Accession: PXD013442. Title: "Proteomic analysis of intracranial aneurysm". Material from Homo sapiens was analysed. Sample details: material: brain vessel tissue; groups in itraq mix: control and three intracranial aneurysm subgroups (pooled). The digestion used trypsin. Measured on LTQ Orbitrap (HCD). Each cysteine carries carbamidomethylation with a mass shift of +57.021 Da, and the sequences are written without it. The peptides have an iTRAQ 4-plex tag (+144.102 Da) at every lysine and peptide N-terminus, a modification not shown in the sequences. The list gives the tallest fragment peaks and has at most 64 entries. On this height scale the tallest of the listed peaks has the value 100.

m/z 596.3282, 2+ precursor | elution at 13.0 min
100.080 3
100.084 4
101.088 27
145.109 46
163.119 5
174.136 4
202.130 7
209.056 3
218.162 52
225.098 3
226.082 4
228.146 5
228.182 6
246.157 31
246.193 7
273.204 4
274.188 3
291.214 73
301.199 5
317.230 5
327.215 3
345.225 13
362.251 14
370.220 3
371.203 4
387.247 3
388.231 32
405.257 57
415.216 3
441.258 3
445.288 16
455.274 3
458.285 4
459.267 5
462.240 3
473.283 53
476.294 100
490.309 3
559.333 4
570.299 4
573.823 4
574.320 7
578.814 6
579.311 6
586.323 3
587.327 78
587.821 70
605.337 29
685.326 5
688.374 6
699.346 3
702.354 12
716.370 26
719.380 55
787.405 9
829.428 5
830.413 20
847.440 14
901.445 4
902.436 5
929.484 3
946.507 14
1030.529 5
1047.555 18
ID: TVQNEANK (99%)
Bond coverage: 7 of 7
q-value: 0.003
Neutral mass: 1190.642 Da
Marked peaks:
100.080 3 none
100.084 4 none
101.088 27 none
145.109 46 intact tag
163.119 5 none
174.136 4 none
202.130 7 none
209.056 3 none
218.162 52 a1
225.098 3 none
226.082 4 none
228.146 5 none
228.182 6 none
246.157 31 b1
246.193 7 none
273.204 4 y1-H2O
274.188 3 y1-NH3
291.214 73 y1
301.199 5 none
317.230 5 a2
327.215 3 b2-H2O
345.225 13 b2
362.251 14 none
370.220 3 none
371.203 4 none
387.247 3 y2-H2O
388.231 32 y2-NH3
405.257 57 y2
415.216 3 y6-H2O++
441.258 3 none
445.288 16 a3
455.274 3 b3-H2O
458.285 4 y3-H2O
459.267 5 y3-NH3
462.240 3 none
473.283 53 b3
476.294 100 y3
490.309 3 none
559.333 4 a4
570.299 4 b4-NH3
573.823 4 none
574.320 7 none
578.814 6 none
579.311 6 none
586.323 3 none
587.327 78 b4
587.821 70 precursor-NH3++
605.337 29 y4
685.326 5 none
688.374 6 a5
699.346 3 b5-NH3
702.354 12 y5-NH3
716.370 26 b5
719.380 55 y5
787.405 9 b6
829.428 5 y6-H2O
830.413 20 y6-NH3
847.440 14 y6
901.445 4 b7
902.436 5 none
929.484 3 y7-NH3
946.507 14 y7
1030.529 5 none
1047.555 18 none